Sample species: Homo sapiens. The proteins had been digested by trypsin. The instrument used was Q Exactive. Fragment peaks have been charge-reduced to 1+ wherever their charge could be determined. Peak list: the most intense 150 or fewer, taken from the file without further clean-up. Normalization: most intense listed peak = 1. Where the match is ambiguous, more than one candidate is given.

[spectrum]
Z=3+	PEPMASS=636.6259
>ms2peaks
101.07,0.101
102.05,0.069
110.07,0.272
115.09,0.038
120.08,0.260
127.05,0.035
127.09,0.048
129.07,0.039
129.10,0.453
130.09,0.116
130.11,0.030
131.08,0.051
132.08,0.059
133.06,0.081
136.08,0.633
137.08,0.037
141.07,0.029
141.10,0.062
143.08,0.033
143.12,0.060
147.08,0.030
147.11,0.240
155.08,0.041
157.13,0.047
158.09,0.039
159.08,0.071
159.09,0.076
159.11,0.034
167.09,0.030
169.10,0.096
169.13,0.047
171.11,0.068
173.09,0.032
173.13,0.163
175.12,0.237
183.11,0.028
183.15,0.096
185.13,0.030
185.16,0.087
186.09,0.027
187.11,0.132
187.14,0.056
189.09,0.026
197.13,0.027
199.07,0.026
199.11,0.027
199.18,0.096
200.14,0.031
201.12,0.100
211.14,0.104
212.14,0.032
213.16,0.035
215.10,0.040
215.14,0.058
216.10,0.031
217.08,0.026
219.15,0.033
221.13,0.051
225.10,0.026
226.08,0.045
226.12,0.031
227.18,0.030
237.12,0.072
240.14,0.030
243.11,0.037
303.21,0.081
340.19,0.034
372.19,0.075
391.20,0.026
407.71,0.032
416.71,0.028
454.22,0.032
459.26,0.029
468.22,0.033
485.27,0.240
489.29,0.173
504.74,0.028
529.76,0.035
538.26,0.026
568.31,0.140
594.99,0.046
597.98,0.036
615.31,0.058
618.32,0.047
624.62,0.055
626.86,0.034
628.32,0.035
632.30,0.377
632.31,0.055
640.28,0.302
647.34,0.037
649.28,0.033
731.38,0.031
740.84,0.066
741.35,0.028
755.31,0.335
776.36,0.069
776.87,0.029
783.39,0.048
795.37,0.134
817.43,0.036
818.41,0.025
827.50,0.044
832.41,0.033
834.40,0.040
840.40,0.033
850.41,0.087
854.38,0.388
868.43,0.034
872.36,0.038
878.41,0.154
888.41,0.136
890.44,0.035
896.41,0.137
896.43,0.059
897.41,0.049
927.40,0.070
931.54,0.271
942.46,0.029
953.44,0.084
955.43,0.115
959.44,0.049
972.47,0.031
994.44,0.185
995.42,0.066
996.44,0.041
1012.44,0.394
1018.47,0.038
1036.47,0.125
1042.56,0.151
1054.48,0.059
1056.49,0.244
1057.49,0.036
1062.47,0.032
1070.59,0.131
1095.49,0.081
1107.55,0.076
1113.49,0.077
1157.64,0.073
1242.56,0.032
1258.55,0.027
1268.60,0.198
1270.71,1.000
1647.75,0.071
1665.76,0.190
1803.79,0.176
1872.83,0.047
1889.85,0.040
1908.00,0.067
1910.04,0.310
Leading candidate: KGADIM[Oxidation]YTGTVDC[Trioxidation]WRK, 90%
Modifications: oxidation on M6 and trioxidation on C13
Elemental formula: C80H126N22O28S2
Theoretical neutral mass: 1906.8553 Da
Precursor neutral mass: 1906.856 Da
Order not shown by the fragments: K1-D4
Fragment annotation: internal-GA-CO at 101.07 | b3-H2O++ at 120.08 | internal-GA at 129.07 | y1-H2O at 129.10 | y1-NH3 at 130.09 | y1-H2O iso1 at 130.11 | immonium Y at 136.08 | immonium Y iso1 at 137.08 | y1 at 147.11 | immonium W at 159.09 | b2-NH3 at 169.10 | internal-TV-CO at 173.13 | internal-TV-H2O at 183.11 | internal-VD-CO at 187.11 | internal-TV at 201.12 | internal-VD at 215.10 | b3-NH3 at 240.14 | y2 at 303.21 | b4 at 372.19 | b9-H2O++ at 468.22 | b5 at 485.27 | y3 at 489.29 | b6-CH4SO at 568.31 | b6 at 632.30 | y4 at 640.28 | y5 at 755.31 | b7 at 795.37 | b8-CH4SO at 832.41 | y6 at 854.38 | b8-H2O at 878.41 | b8 at 896.41 | b8 iso1 at 897.41 | b9 at 953.44 | y7 at 955.43 | y8-H2O at 994.44 | y8-NH3 at 995.42 | y8 at 1012.44 | b10-H2O at 1036.47 | b10 at 1054.48 | y9-H2O at 1095.49 | y9 at 1113.49 | y10-H2O at 1258.55